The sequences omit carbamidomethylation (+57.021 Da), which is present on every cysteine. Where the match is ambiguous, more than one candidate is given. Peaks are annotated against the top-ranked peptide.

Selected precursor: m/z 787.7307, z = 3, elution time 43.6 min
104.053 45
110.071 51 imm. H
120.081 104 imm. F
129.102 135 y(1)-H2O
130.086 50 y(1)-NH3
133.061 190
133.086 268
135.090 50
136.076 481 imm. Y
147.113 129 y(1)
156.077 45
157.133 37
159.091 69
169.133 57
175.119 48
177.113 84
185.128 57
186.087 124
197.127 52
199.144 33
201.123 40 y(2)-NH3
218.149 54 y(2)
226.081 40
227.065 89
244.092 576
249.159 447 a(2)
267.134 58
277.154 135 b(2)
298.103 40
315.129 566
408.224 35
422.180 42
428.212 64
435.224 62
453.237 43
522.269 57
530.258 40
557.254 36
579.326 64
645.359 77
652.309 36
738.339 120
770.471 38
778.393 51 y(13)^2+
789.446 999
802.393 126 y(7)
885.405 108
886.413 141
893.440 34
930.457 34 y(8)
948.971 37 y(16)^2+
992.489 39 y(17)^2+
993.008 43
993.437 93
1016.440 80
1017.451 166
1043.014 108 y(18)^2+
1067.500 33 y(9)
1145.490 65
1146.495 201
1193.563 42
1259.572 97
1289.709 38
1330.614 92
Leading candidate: YLTSNNLLVEFHQPQTEEAK [very likely, 90%]
PTMs: none
Formula: C105H161N27O35
Theoretical neutral mass: 2360.1648 Da
Precursor mass error: +2.3 ppm
Matched intensity: 27%
Neutral mass: 2360.170 Da
Stretches of unproven order: Y1-L2, N5-L7, L8-F11, P14-E18
Apparently also in the isolation window: DQALEMFSENNFK (2+, m/z 786.85): b(2) 244.092, b(3) 315.129, y(3) 408.224, b(4) 428.212, y(4) 522.269, b(5) 557.254, y(6) 738.339, y(7) 885.405, y(9) 1145.490

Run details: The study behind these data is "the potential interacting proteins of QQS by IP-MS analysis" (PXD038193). Sample organism: Arabidopsis thaliana. Sample details: material: anthers; time: flower stage 12-15; genotype: wild type; extract: anti-FLAG immunoprecipitation. Protease for the digest: trypsin. Fragmentation was carried out by HCD, with LTQ as the instrument.